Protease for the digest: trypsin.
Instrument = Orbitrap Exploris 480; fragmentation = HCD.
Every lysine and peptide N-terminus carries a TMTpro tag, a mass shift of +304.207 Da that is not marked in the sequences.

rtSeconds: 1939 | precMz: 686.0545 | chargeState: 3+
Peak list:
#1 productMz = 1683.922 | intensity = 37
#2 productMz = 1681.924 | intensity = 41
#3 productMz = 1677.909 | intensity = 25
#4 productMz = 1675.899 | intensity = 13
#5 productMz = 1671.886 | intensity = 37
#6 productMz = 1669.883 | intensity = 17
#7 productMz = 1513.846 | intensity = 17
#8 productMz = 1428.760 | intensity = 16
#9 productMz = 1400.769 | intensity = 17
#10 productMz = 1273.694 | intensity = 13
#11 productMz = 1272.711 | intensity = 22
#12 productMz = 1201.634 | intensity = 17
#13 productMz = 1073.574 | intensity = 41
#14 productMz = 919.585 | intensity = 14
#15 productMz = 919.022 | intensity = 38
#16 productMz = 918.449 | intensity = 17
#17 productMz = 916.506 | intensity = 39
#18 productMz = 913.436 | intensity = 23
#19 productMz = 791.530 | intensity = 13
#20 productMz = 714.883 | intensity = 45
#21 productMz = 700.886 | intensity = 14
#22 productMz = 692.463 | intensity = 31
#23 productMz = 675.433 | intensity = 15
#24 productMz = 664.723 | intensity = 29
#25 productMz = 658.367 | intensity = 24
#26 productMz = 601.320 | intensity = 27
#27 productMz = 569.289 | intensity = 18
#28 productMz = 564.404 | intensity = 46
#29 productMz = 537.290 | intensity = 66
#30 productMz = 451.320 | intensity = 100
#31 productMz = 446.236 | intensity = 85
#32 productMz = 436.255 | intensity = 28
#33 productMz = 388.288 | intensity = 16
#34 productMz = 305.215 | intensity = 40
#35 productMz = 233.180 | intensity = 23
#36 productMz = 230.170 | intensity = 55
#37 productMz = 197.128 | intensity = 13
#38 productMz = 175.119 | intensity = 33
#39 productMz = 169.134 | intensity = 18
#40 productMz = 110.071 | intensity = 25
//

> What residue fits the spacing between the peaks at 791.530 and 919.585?
The separation is 128.055, consistent with glutamine (Q) at residue mass 128.059.

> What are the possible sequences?
MM(+15.99)RPVSDQVQIK
Est. probability: 0.95
Other contenders: M(+15.99)MRPVSDQVQIK (0.05)

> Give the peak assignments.
451.320 is y1, 564.404 is y2, 692.463 is y3, 791.530 is y4, 919.585 is y5, 436.255 is b1, 569.289 is b7^2, 675.433 is y3-NH3, 1073.574 is b7-CH4SO, 1201.634 is b8-CH4SO, 1428.760 is b10-CH4SO, 664.723 is precursor-CH4SO^3, 305.215 is intact tag

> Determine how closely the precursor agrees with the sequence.
Expected m/z 686.0561; deviation -2.4 ppm.

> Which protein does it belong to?
PAT complex subunit CCDC47 (CCDC47, Q96A33), residues 237 to 248.